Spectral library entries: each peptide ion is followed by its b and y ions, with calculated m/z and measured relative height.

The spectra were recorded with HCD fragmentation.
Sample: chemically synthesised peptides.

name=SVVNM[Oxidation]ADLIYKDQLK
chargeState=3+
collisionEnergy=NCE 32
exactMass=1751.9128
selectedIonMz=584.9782
147.113 : 205 "y1"
187.108 : 999 "b2"
260.197 : 128 "y2"
286.176 : 77 "b3"
388.255 : 102 "y3"
397.724 : 51 "y6++"
454.266 : 26 "y7++"
503.282 : 230 "y4"
510.808 : 102 "y8++"
568.322 : 102 "y9++"
603.840 : 256 "y10++"
631.377 : 205 "y5"
677.358 : 435 "y11++"
734.379 : 845 "y12++"
783.913 : 717 "y13++"
794.441 : 615 "y6"
907.525 : 307 "y7"
1020.609 : 179 "y8"
1135.636 : 205 "y9"
1206.673 : 282 "y10"
1353.708 : 26 "y11"

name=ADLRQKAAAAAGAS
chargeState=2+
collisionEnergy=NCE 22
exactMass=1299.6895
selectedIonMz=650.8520
498.783 : 118 "b10++"
534.301 : 235 "b11++"
557.820 : 999 "y12++"
562.812 : 176 "b12++"
598.331 : 588 "b13++"

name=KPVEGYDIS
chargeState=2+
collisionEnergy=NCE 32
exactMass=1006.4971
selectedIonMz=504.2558
106.050 : 270 "y1"
219.134 : 50 "y2"
226.155 : 30 "b2"
325.223 : 80 "b3"
395.193 : 20 "b7++"
454.266 : 40 "b4"
511.287 : 50 "b5"
674.351 : 100 "b6"
789.378 : 999 "b7"
902.462 : 170 "b8"